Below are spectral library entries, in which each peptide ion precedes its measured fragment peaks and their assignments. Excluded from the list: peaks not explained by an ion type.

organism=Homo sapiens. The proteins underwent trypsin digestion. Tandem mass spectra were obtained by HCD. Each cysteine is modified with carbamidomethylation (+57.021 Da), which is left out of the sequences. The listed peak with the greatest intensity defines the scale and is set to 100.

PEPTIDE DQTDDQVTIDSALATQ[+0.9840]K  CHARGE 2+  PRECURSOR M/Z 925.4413
```text
mass=101.071, height=7 Imm-Q
mass=129.102, height=11 y1-H2O
mass=147.113, height=19 y1
mass=173.129, height=19 internal-VT-CO
mass=201.123, height=27 internal-VT
mass=216.099, height=8 a2
mass=217.082, height=7 internal-TD
mass=226.083, height=11 b2-H2O
mass=227.066, height=25 b2-NH3
mass=244.093, height=100 b2
mass=258.145, height=13 y2-H2O
mass=276.156, height=8 y2
mass=327.130, height=13 b3-H2O
mass=328.115, height=12 b3-NH3
mass=332.109, height=16 internal-TDD
mass=345.141, height=19 b3
mass=359.120, height=13 internal-DDQ
mass=377.203, height=42 y3
mass=387.187, height=6 internal-IDSA
mass=430.230, height=14 y4-H2O
mass=442.157, height=11 b4-H2O
mass=443.140, height=10 b4-NH3
mass=448.240, height=47 y4
mass=458.187, height=7 internal-DDQV
mass=460.167, height=22 b4
mass=557.182, height=8 b5-H2O
mass=558.165, height=9 b5-NH3
mass=561.325, height=32 y5
mass=575.196, height=8 b5
mass=632.360, height=10 y6
mass=685.239, height=8 b6-H2O
mass=703.258, height=10 b6
mass=719.395, height=25 y7
mass=784.312, height=10 b7-H2O
mass=834.422, height=46 y8
mass=947.507, height=21 y9
mass=1030.542, height=8 y10-H2O
mass=1048.552, height=97 y10
mass=1147.623, height=30 y11
mass=1258.665, height=8 y12-NH3
mass=1390.711, height=6 y13
```
Match confidence: 99%

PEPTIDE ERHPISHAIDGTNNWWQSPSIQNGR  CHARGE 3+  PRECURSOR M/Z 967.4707
```text
mass=110.071, height=12 Imm-H
mass=159.091, height=12 Imm-W
mass=175.119, height=7 y1
mass=269.124, height=8 b2-NH3
mass=286.150, height=15 b2
mass=346.183, height=10 y3
mass=423.210, height=19 b3
mass=429.221, height=12 b7++
mass=464.740, height=28 b8++
mass=474.242, height=25 y4
mass=578.795, height=31 b10++
mass=605.351, height=8 a5
mass=633.346, height=26 b5
mass=674.357, height=11 y6
mass=702.364, height=8 b6-H2O
mass=714.848, height=13 b13++
mass=720.371, height=8 b6
mass=762.865, height=7 b14-H2O++
mass=771.409, height=96 y7
mass=771.871, height=44 b14++
mass=841.417, height=7 y8-NH3
mass=855.900, height=9 b15-H2O++
mass=856.403, height=11 b15-NH3++
mass=857.429, height=13 b7
mass=858.441, height=100 y8
mass=864.909, height=30 b15++
mass=928.473, height=11 b8
mass=948.943, height=9 b16-H2O++
mass=957.955, height=20 b16++
mass=961.796, height=28 prec-NH3+++
mass=986.500, height=68 y9
mass=1012.964, height=7 b17-H2O++
mass=1021.987, height=19 b17++
mass=1041.559, height=14 b9
mass=1056.987, height=11 b18-NH3++
mass=1065.496, height=8 b18++
mass=1156.579, height=28 b10
mass=1172.578, height=67 y10
mass=1358.660, height=15 y11
```
Match confidence: 99%